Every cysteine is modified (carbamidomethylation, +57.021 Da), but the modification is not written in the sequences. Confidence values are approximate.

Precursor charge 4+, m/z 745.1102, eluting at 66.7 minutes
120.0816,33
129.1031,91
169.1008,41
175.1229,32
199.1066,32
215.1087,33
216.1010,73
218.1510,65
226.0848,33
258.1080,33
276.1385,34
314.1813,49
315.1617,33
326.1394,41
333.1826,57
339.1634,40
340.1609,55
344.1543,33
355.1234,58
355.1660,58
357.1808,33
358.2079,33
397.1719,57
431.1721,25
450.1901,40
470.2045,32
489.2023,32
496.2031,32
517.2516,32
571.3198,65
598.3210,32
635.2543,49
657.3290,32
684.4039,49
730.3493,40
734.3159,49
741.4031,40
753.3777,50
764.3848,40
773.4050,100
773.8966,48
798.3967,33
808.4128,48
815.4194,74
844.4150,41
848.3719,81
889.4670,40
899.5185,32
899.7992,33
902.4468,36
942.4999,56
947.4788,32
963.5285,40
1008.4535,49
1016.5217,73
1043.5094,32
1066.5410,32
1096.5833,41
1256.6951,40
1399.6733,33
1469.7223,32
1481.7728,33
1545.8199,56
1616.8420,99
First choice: SQM(ox)SGQVNVEVDAAPQEDLSKIM(ox)AEIR
Estimated confidence: fairly high
PTMs: oxidation on M3 and oxidation on M23
Calculated monoisotopic mass: 2976.4169 Da
Precursor error: -1.7 ppm
Intensity explained: 28%
Backbone bonds with an ion: 8 of 26
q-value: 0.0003
Fragment assignments:
ion	m/z
y1	175.1229
b2	216.1010
internal PQE	355.1660
internal VDAA	357.1808
b6	635.2543
b7	734.3159
y13-18^2	764.3848
y13^2	773.4050
b8	848.3719
y17-18^2	942.4999
y8	963.5285
y11-64	1256.6951
y13	1545.8199
y14	1616.8420

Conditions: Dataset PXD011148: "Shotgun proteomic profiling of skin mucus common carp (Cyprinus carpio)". The analysed material came from Cyprinus carpio. Experimental condition: material: skin mucus; treatment: Ichthyophthirius multifiliis exposure by cohabitation; time: 1 day post-exposure; group: exposed 1 day. Peptides were generated by digestion with trypsin. Mass spectrometer used: TripleTOF 5600.